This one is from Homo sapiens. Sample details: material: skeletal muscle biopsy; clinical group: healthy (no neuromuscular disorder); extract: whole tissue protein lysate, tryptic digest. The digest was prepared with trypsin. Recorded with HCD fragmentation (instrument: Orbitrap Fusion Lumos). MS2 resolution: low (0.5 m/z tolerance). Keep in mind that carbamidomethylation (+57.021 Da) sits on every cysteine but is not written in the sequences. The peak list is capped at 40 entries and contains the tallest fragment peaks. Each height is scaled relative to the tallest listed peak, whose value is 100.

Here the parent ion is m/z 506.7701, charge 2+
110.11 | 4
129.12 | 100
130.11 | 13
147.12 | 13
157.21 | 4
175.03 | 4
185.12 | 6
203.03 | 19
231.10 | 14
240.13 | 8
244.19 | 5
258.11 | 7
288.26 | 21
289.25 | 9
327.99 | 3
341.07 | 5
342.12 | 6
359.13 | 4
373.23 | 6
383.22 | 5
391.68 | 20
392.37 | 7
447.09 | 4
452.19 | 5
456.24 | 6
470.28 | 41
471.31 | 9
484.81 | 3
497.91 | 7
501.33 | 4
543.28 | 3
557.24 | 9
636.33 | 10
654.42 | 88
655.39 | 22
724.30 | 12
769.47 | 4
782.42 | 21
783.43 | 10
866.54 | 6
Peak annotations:
129.12 y1-H2O
147.12 y1
203.03 a2
231.10 b2
258.11 y2-H2O
341.07 b3-H2O
342.12 b3-NH3
359.13 b3
373.23 y3
391.68 y7^2+
452.19 y4-H2O
456.24 b4
470.28 y4
471.31 y4 iso1
497.91 precursor-H2O^2+
543.28 b5
557.24 y5
636.33 y6-H2O
654.42 y6
655.39 y6 iso1
782.42 y7
783.43 y7 iso1
866.54 b8
Peptide call: TEKPSPPEK, 99%
Share of listed intensity explained: 79%
Backbone bonds with an ion: 6 of 8
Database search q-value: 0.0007
Protein: Titin (TTN, Q8WZ42)
Residues: 27299-27307
Cleavage: one end was not made by the enzyme
Residues the ladder does not order: T1-E2, P7-E8